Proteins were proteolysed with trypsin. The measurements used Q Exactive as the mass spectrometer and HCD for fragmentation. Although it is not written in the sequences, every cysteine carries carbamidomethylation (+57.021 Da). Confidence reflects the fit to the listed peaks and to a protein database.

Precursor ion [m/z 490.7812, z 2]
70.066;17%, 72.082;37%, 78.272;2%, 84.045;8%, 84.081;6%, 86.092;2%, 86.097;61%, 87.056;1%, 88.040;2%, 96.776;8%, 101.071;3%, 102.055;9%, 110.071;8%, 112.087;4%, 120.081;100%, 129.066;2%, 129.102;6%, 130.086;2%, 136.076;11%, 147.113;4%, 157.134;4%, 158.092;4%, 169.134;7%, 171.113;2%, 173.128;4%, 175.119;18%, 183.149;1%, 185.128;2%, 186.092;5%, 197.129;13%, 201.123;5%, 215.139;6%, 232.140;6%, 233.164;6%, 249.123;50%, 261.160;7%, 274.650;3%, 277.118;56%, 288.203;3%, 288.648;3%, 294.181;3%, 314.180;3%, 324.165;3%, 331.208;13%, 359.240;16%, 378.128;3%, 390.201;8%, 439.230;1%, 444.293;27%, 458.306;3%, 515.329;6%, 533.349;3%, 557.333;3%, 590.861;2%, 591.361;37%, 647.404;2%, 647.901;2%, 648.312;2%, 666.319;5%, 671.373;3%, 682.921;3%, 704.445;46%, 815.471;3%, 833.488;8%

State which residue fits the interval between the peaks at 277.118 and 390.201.
The spacing of 113.083 matches leucine or isoleucine (L/I), whose residue mass is 113.084.

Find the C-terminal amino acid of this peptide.
The residue is arginine (R).

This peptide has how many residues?
The peptide is 8 residues long.

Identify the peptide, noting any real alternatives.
{"FELFIVGR": 0.99}

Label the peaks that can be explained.
72.08 [immonium V], 84.05 [immonium E-18], 86.10 [immonium L/I], 102.06 [immonium E], 112.09 [immonium R-17], 120.08 [immonium F], 158.09 [y(1)-17], 175.12 [y(1)], 232.14 [y(2)], 233.16 [internal LF-28], 249.12 [a(2)], 261.16 [internal LF], 277.12 [b(2)], 314.18 [y(3)-17], 331.21 [y(3)], 390.20 [b(3)], 444.29 [y(4)], 591.36 [y(5)], 704.45 [y(6)], 815.47 [y(7)-18], 833.49 [y(7)]